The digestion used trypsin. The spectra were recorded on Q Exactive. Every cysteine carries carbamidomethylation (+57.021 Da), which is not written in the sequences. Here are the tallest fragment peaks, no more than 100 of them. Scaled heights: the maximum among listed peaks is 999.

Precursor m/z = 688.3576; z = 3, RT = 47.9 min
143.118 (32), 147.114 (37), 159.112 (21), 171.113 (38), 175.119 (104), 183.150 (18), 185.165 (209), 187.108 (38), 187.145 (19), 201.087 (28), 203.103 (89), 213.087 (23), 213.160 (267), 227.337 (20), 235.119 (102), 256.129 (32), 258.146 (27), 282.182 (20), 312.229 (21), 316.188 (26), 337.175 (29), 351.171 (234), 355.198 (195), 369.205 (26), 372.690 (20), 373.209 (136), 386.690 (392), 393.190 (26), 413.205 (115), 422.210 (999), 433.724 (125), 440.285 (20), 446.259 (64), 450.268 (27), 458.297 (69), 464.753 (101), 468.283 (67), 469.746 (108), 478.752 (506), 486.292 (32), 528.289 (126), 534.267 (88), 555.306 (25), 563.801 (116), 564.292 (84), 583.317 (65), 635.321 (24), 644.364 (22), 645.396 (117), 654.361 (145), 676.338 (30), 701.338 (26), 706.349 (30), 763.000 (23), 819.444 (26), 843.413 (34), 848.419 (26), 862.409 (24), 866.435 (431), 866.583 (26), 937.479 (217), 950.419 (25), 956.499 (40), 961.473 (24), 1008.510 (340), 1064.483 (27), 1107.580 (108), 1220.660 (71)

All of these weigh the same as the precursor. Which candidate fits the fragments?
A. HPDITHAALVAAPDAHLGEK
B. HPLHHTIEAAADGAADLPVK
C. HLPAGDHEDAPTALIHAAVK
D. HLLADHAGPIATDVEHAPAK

A, peptide HPDITHAALVAAPDAHLGEK.

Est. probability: 99%
Assignments: 143.118 is internal-VA-CO, 147.114 is y1, 171.113 is internal-VA, 185.165 is internal-LV-CO, 213.087 is internal-PD, 213.160 is internal-LV, 235.119 is b2, 258.146 is y2-H2O, 351.171 is b6^2+, 386.690 is b7^2+, 413.205 is b8-H2O^2+, 422.210 is b8^2+, 433.724 is y8^2+, 446.259 is y4, 469.746 is b9-H2O^2+, 478.752 is b9^2+, 528.289 is b10^2+, 534.267 is internal-PDAHL, 563.801 is b11^2+, 583.317 is y5, 654.361 is y6, 701.338 is b6, 843.413 is b8, 848.419 is y8-H2O, 866.435 is y8, 937.479 is y9, 956.499 is b9, 1008.510 is y10, 1107.580 is y11, 1220.660 is y12